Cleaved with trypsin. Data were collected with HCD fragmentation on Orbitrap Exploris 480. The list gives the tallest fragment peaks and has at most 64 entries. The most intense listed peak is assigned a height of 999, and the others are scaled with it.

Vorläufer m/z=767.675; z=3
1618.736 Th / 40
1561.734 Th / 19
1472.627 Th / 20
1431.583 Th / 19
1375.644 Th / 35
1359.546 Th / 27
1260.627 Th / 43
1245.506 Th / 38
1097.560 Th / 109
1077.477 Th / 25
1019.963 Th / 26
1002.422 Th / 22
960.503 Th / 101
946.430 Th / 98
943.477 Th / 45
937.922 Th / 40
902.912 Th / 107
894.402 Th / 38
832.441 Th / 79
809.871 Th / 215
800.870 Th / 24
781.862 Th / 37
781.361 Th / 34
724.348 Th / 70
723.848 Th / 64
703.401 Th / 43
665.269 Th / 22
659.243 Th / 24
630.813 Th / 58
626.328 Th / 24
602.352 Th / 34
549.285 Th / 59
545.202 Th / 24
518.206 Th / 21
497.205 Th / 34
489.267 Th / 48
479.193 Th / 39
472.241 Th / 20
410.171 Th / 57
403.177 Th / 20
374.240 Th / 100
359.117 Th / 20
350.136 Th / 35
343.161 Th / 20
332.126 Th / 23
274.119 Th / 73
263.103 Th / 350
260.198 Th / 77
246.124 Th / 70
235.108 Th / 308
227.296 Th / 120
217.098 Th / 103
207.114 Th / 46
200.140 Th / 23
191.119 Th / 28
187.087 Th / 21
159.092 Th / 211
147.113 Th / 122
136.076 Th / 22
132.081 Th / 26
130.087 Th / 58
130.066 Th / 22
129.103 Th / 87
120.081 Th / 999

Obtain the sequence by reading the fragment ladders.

The 3+ precursor at m/z 767.675 corresponds to a neutral mass of 2300.003 Da.

y ions read from the C-terminal end; the starting point is water plus a proton (19.018):
y1 147.113: +128.095 = K
y2 260.198: +113.085 = L/I
y3 374.240: +114.042 = N
y4 489.267: +115.027 = D
y5 602.352: +113.085 = L/I
y6 703.401: +101.049 = T
y7 832.441: +129.040 = E
y8 960.503: +128.062 = Q
y9 1097.560: +137.057 = H
y10 1260.627: +163.067 = Y
y11 1375.644: +115.017 = D
y(n) 1618.736: +243.092 = a gap (could be D + Q, or E + N, or G + W, in either order)
MH+ - last y ion: 682.27 = residues not identified by this step

We read the b series from the N-terminus, starting from a proton (1.007):
b2 263.103: +262.096 = a gap (could be C(+45.99) + L/I, or D + F, or M + M, in either order)
b3 410.171: +147.068 = F
b4 497.205: +87.034 = S

b 497.205 plus y 1618.736 differs from the neutral mass plus two protons by 186.08 = W

Partial sequence: [gap 262.096]FSW[gap 243.092]DYHQETLDNLK. I and L are not distinguished.

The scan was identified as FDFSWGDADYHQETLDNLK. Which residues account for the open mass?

262.096 Da is FD, whose residues add up to 262.095.
243.092 Da is GDA, whose residues add up to 243.086.
Total: 2300.002 Da calculated, 2300.003 Da from the precursor.

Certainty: very strong, 99%
Annotated peaks:
imm F 120.08
y1-H2O 129.10
y1-NH3 130.09
imm Y 136.08
y1 147.11
imm W 159.09
a2 235.11
internal-SW-CO 246.12
y2 260.20
b2 263.10
internal-SW 274.12
internal-DFS-H2O 332.13
internal-LDN 343.16
internal-DFS 350.14
y3 374.24
b3 410.17
y4-NH3 472.24
b4-H2O 479.19
y4 489.27
b4 497.21
y9 2+ 549.29
y5 602.35
y10 2+ 630.81
b5-H2O 665.27
y6 703.40
y12 2+ 723.85
y12 2+ M+1 724.35
y13 2+ 781.36
y13 2+ M+1 781.86
y14-H2O 2+ 800.87
y14 2+ 809.87
y7 832.44
y15-NH3 2+ 894.40
y15 2+ 902.91
y16-NH3 2+ 937.92
y8-NH3 943.48
y16 2+ 946.43
y8 960.50
y17 2+ 1019.96
y18 2+ 1077.48
y9 1097.56
y10 1260.63
y11 1375.64
y14 1618.74